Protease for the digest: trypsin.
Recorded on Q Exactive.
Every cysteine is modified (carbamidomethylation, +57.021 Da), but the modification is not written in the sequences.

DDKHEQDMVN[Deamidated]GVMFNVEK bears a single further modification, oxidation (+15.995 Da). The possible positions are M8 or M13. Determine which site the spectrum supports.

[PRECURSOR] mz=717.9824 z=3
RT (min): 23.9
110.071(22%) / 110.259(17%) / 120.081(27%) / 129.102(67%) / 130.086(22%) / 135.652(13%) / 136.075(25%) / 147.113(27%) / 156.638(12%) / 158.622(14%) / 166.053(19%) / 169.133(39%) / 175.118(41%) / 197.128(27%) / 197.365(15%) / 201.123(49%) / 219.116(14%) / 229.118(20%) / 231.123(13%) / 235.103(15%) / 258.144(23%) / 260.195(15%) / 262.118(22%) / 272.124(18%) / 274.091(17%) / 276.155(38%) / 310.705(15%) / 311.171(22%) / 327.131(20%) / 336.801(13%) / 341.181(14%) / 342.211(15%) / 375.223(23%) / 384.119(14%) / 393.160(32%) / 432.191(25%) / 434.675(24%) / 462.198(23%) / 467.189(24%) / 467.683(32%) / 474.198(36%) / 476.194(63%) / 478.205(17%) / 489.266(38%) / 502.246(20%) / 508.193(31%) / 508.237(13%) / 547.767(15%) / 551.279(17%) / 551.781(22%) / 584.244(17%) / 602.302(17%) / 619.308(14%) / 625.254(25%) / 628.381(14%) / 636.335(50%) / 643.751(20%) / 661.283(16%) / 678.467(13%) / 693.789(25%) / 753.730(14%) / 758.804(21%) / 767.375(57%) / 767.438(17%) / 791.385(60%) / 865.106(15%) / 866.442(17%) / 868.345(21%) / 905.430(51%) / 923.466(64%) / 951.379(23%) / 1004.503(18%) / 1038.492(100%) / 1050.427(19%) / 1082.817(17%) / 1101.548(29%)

The evidence from y6 at 767.375, y8 at 923.466 and y9 at 1038.492 fits M8 and not M13. The modification lies on M8, hence DDKHEQDM[Oxidation]VN[Deamidated]GVMFNVEK.

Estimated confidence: near certain
Fragment assignments:
* 1038.49 = y9
* 129.10 = y1-H2O
* 923.47 = y8
* 767.38 = y6
* 636.34 = y5
* 489.27 = y4
* 276.16 = y2
* 393.16 = int(MFN)
* 508.19 = b8(2+)
* 147.11 = y1
* 120.08 = Imm-F
* 625.25 = b5
* 434.68 = b7(2+)
* 375.22 = y3
* 951.38 = b8-CH4SO
* 258.14 = y2-H2O
* 130.09 = y1-NH3
* 110.07 = Imm-H
* 758.80 = b13(2+)
* 868.35 = b7
* 643.75 = b11(2+)
* 272.12 = int(VN[Deamidated]G)
* 866.44 = y7
* 478.21 = b4-H2O
* 619.31 = y5-NH3